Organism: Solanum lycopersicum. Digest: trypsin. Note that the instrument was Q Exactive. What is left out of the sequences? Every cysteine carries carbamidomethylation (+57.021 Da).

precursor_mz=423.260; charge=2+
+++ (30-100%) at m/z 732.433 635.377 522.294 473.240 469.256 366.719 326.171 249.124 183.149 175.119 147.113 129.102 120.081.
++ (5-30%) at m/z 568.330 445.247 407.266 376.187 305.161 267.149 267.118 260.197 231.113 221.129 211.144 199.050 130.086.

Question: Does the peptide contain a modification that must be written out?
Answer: Nope.

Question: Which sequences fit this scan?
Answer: IPLDFLK (99%)

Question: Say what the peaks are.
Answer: {"imm. F": 120.081, "y6++": 366.719, "internal PLD": 326.171, "y6": 732.433, "y5": 635.377, "y1": 147.113, "y4": 522.294, "y1-H2O": 129.102, "internal PLDF": 473.240, "a2": 183.149, "y1-NH3": 130.086, "internal LDF": 376.187, "b2": 211.144, "y2": 260.197, "y3": 407.266}

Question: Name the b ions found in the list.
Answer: b2.

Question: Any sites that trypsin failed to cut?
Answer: No, none.

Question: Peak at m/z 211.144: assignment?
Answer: Ion: b2. m/z: 211.144. Corresponds to the first 2 residues (IP), charge 1+.

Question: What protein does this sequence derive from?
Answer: BRCT domain-containing protein (A0A3Q7GZN2), residues 758 to 764; number of other genes with the same peptide: 1.